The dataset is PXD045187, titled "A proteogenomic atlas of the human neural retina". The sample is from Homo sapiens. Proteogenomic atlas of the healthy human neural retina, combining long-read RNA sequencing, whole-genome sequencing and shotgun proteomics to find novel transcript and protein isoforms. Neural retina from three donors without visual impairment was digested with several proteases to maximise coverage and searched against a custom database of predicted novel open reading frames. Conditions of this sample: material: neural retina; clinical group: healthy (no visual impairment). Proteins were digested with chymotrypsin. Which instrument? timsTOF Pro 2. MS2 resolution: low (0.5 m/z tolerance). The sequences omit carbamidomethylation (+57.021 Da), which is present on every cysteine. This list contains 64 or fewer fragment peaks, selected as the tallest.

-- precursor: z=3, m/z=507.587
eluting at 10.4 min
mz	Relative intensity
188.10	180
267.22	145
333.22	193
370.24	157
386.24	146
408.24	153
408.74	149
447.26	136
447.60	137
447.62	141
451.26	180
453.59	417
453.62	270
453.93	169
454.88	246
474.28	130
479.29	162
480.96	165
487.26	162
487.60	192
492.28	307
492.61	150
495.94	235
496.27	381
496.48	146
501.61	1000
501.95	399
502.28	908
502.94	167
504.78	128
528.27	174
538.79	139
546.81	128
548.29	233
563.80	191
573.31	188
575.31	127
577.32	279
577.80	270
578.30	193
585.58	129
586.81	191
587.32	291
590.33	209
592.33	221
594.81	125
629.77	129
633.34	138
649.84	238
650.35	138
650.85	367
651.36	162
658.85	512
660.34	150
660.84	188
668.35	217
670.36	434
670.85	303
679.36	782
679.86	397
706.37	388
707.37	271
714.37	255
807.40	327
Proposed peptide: YGKVEHTNTGTKW
Assignment confidence: 99%
Formula: C68H101N19O21 | Calculated monoisotopic mass: 1519.7419 Da | Intensity explained: 34% | Cleavages seen: 9 of 12 | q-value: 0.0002 | Taxon: Homo sapiens | Precursor neutral mass: 1519.739 Da | Order not shown by the fragments: V4-E5, T9-T11
What each peak is: precursor-H2O(3+) (501.61) | y12(2+) (679.36) | b12(2+) (658.85) | y12(3+) (453.59) | y6 (706.37) | y11(2+) (650.85) | y7 (807.40) | b5 (577.32) | b6 (714.37) | y5 (592.33) | y2 (333.22) | y10(2+) (586.81) | b7(2+) (408.24) | y4-NH3 (474.28) | y5-NH3 (575.31) | b11(2+) (594.81)